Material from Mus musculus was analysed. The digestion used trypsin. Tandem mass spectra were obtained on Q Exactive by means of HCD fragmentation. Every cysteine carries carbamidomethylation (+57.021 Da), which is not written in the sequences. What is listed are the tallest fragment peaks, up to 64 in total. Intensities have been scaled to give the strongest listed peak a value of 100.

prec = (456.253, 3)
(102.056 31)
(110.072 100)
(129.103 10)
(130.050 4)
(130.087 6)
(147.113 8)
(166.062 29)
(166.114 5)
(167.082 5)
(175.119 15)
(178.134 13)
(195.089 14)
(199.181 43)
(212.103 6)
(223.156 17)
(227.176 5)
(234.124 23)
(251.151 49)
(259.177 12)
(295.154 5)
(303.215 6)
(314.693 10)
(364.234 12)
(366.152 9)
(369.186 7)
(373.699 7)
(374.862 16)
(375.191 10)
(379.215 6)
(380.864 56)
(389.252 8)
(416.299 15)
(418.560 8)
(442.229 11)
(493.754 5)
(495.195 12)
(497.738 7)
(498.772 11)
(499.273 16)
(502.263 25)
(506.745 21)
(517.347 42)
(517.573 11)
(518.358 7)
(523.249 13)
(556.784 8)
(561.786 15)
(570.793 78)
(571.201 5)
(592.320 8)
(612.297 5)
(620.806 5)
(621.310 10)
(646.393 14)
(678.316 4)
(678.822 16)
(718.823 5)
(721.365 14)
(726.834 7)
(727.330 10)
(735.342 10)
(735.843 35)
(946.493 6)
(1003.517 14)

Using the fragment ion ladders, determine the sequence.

Neutral precursor mass: 1365.737 Da, from m/z 456.253 at charge 3+.

y ladder as read from the C-terminus, with water plus a proton (19.018) as the base:
y1 147.113: +128.095 = K
y2 303.215: +156.102 = R
y3 416.299: +113.084 = L/I
y4 517.347: +101.048 = T
y5 646.393: +129.046 = E
y? 946.493: +300.100 = residues left unassigned
y? 1003.517: +57.024 = G
Delta (MH+ - last y): 363.23 = residues left unassigned

From a start of one proton (1.007), the b ions read from the N-terminal end:
b2 227.176: +226.169 = a gap consistent with L/I + L/I
b3 364.234: +137.058 = H
b? 592.320: +228.086 = a gap that could be M + P, or N + N
b? 721.365: +129.045 = E

From b 592.320, y 946.493 and the neutral mass: 171.06 = a gap that could be G + N

From these steps alone: [226.169 Da]HG[171.06 Da]EETLRK. L = Leu or Ile.

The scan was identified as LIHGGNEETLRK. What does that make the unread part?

The gap of 226.169 is LI, calculated 226.168.
The gap of 171.06 is GN, calculated 171.064.
The peptide's calculated mass is 1365.736 Da.

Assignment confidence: 99%
Ions assigned: 110.072 [Imm-H] | 570.793 [y10²⁺] | 380.864 [y10³⁺] | 251.151 [internal-IH] | 199.181 [a2] | 517.347 [y4] | 102.056 [Imm-E] | 502.263 [y9²⁺] | 223.156 [internal-IH-CO] | 561.786 [y10-H2O²⁺] | 416.299 [y3] | 646.393 [y5] | 721.365 [b7] | 1003.517 [y9] | 195.089 [internal-HG] | 364.234 [b3] | 259.177 [y4²⁺] | 314.693 [y5-H2O²⁺] | 129.103 [y1-H2O] | 366.152 [internal-HGGN] | 418.560 [y11³⁺] | 147.113 [y1] | 592.320 [b6] | 130.087 [y1-NH3] | 379.215 [y6-H2O²⁺] | 946.493 [y8] | 303.215 [y2] | 493.754 [y9-NH3²⁺] | 227.176 [b2]